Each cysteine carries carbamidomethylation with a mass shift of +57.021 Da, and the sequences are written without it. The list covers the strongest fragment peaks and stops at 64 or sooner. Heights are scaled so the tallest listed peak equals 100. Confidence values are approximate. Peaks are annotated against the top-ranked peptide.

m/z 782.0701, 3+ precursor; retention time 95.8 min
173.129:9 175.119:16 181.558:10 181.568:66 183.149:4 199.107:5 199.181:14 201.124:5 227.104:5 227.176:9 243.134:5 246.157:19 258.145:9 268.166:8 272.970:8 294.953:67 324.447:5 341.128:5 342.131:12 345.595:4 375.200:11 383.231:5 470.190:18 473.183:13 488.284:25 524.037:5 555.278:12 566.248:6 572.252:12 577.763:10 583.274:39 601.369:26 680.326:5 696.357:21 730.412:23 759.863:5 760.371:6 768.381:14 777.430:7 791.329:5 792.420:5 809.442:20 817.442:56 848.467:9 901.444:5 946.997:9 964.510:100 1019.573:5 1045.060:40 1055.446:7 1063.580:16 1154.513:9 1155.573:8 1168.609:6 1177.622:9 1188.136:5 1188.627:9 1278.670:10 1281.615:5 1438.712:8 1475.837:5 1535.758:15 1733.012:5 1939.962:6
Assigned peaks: 175.119: y1 +R; 246.157: y2 +A; 375.200: y3 +E; 488.284: y4 +L; 601.369: y5 +I; 730.412: y6 +E; 817.442: y7 +S; 964.510: y8 +F; 1063.580: y9 +V; 1177.622: y10 +N; 1278.670: y11 +T; 1438.712: y12 +C; 1535.758: y13 +P; 768.381: y13^2+; 227.176: b2 +LL; 696.357: b6; 809.442: b7 +L; 1281.615: b11; 759.863: y13-17^2+; 792.420: b7-17; 199.181: a2; 199.107: internal PE-28; 227.104: internal PE; 243.134: internal EI; 342.131: internal PED; 470.190: internal PEDQ; 473.183: internal PCTN; 572.252: internal PCTNV; 583.274: internal PEDQL; 680.326: internal PEDQLP; 760.371: y13-17^2+ isotope
Plausible peptides:
  LLPEDQLPCTNVFSEILEAR [very high, 99%]
Modified residues: only the fixed ones | Molecular formula: C103H166N26O34S | Theoretical neutral mass: 2343.1780 Da | Precursor mass error: +4.4 ppm | Cleavages seen: 15 of 19 | From protein: Mitofusin FZO1 (FZO1, P38297) | Residues: 212-231 | Organism: Saccharomyces cerevisiae

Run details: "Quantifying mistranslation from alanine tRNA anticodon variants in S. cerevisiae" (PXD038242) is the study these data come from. organism=Saccharomyces cerevisiae. The sample: material: cells; medium: medium lacking leucine and uracil. The proteins underwent trypsin digestion. Fragmentation: HCD; instrument: Orbitrap Eclipse.